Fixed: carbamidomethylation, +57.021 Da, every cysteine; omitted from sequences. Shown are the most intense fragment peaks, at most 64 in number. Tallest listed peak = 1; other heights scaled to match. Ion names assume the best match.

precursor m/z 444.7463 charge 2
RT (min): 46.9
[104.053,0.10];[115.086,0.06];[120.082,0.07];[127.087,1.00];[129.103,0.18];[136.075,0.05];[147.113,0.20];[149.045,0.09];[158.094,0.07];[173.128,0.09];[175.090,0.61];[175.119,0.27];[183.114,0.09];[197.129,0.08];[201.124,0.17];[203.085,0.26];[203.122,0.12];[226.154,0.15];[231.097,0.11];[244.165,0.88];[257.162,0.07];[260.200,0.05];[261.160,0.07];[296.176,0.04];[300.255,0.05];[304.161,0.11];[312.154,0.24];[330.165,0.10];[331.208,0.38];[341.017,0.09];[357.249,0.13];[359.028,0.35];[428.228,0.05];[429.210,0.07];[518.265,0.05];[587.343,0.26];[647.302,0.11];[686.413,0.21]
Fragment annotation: y1 +K at 147.113, y2 +P at 244.165, y3 +L at 357.249, y5 +TE at 587.343, y6 +V at 686.413, b2 +AM at 203.085, y1-H2O at 129.103, y2-H2O at 226.154, a2 at 175.090, VTE-H2O internal at 312.154, VTE internal at 330.165, immonium M at 104.053
Peptide call: AMVTELPK
Reliability: 0.99
Mods: none; Elemental formula: C39H69N9O12S; Calculated monoisotopic mass: 887.4786 Da; Bonds covered: 5 of 7; Protein's organism: Vibrio anguillarum; Specificity: one end was not made by the enzyme; Order taken from the database: A1-M2, T4-E5

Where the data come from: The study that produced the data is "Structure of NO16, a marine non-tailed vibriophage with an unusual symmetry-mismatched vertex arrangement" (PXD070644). Species in the dataset: Vibrio anguillarum and Elsinorevirus NO16. Sample details: strain: NO16; material: purified virions; extract: S-Trap trypsin digestion; genome: MH730557. The enzyme used for digestion was trypsin. Which instrument and fragmentation? Orbitrap Exploris 240 and HCD.